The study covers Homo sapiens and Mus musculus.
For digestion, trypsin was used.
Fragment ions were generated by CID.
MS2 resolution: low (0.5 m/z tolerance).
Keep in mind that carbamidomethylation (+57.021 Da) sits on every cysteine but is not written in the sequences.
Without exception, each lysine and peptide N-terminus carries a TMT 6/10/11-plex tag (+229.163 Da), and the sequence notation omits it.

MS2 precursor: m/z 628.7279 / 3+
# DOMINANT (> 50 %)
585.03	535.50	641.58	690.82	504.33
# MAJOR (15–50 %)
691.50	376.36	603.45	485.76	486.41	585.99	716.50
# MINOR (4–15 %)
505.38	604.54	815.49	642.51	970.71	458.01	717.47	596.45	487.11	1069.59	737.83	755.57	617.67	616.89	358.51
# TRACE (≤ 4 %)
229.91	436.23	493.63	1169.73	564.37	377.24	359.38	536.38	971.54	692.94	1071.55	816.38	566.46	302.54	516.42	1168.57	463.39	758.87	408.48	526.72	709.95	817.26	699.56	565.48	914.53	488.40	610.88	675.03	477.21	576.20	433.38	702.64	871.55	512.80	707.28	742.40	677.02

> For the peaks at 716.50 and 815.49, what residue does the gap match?
The distance between the peaks is 98.99, which fits the residue mass of valine (V), 99.07.

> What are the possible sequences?
ITNAQNVVVIVQK
Reliability: near certain, 99%

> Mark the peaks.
[(376.36, "y1"), (377.24, "y1 isotope"), (436.23, "b6++"), (458.01, "y6++"), (485.76, "b7++"), (504.33, "y2"), (505.38, "y2 isotope"), (535.50, "b8++"), (564.37, "y8++"), (585.03, "b9++"), (603.45, "y3"), (604.54, "y3 isotope"), (641.58, "b10++"), (690.82, "b11++"), (716.50, "y4"), (717.47, "y4 isotope"), (815.49, "y5"), (816.38, "y5 isotope"), (871.55, "b6"), (970.71, "b7"), (971.54, "b7 isotope"), (1069.59, "b8")]

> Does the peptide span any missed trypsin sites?
None present.

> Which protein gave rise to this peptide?
AP-4 complex subunit epsilon-1 (Ap4e1, Q80V94, Mus musculus), residues 399 to 411.

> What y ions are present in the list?
y1, y2, y3, y4, y5, y6 and y8.

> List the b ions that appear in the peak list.
b6, b7, b8, b9, b10 and b11.